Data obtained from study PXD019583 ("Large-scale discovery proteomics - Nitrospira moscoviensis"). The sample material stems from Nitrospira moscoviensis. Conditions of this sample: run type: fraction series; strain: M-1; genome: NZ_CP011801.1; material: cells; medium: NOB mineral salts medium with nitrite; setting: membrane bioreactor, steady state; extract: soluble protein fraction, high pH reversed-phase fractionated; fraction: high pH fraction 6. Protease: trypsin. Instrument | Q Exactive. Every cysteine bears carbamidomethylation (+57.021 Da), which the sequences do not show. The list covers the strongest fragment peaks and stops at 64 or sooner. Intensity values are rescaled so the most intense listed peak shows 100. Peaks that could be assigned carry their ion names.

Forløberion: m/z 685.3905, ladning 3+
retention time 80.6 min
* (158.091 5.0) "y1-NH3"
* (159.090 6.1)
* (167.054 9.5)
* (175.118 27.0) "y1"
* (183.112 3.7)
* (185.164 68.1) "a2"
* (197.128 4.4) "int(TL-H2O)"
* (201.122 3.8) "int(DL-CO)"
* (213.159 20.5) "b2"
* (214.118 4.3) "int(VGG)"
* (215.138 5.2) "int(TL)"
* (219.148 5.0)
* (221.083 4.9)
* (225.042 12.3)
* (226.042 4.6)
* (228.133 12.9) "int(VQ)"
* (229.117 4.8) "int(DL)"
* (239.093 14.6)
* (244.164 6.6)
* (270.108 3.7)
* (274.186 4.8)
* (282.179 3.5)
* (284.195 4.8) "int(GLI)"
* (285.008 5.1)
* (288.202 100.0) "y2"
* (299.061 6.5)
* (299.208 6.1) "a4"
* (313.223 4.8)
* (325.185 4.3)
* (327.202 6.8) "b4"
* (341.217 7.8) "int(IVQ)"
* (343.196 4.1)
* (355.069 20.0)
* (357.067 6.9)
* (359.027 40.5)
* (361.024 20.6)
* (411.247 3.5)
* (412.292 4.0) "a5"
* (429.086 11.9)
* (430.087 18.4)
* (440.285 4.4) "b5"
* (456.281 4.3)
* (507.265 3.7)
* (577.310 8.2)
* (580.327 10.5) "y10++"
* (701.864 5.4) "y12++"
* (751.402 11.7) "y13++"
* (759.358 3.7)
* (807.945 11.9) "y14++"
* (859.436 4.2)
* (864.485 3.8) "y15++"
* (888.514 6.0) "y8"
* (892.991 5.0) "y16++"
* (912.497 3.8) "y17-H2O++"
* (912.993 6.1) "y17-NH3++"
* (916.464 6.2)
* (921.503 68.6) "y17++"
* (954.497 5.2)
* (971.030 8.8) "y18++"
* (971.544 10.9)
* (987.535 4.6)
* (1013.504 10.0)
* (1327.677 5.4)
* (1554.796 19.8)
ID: LVGGLIVQDRDLGTLTDLR, probability 99%
Modifications: none
Precursor error: -1.7 ppm
From protein: Bifunctional purine biosynthesis protein PurH (purH, A0A0K2GBZ2)
Protein positions: 372-390
Protein's organism: Nitrospira moscoviensis
Order taken from the database: Q8-D9, R10-D11, L12-D17